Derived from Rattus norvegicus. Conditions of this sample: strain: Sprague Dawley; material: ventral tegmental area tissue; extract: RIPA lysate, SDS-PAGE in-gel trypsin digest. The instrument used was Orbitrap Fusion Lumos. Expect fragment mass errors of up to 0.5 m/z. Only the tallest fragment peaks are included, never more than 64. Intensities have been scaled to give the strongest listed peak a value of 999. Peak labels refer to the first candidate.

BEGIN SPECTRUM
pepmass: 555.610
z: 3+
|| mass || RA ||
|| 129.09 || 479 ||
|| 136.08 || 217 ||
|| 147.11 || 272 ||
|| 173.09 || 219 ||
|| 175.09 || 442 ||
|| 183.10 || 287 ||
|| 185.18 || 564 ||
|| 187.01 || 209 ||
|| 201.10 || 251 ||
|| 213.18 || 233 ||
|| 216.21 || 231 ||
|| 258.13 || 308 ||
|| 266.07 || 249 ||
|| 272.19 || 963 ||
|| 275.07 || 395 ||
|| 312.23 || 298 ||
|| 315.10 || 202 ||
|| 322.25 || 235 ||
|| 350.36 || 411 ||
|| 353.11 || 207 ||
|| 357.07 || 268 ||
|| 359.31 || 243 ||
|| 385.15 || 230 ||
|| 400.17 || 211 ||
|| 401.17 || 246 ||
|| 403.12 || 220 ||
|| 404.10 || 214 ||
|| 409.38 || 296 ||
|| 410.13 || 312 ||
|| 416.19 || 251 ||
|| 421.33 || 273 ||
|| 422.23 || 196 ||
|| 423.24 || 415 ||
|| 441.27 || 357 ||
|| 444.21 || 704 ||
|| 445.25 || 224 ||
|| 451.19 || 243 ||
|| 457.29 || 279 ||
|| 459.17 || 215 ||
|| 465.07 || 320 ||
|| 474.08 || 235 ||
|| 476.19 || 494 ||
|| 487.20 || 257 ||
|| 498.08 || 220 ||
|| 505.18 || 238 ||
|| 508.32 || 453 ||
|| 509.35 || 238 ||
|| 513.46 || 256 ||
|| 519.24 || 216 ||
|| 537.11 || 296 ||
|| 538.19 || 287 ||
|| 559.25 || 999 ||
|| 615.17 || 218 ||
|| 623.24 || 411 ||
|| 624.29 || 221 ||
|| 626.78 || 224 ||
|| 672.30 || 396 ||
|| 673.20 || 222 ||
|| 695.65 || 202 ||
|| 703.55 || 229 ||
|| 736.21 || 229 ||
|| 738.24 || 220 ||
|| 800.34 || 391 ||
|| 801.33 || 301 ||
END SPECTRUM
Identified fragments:
185.18: a2
508.32: y4
175.09: y1
623.24: y5
672.30: b6 or b12^2
465.07: b8^2
312.23: y5^2
421.33: y3
487.20: b4
401.17: b7^2
322.25: y2 or a3
213.18: b2
736.21: y6
624.29: y5+i
Possible peptides:
1) VLHHQGEQLDSVM[+15.9949]R (prob. 99%)
Molecular formula: C69H113N23O23S | Monoisotopic mass: 1663.8100 Da | Matched intensity: 23% | Precursor neutral mass: 1663.808 Da | Order taken from the database: V1-L2, Q5-E7, V12-M13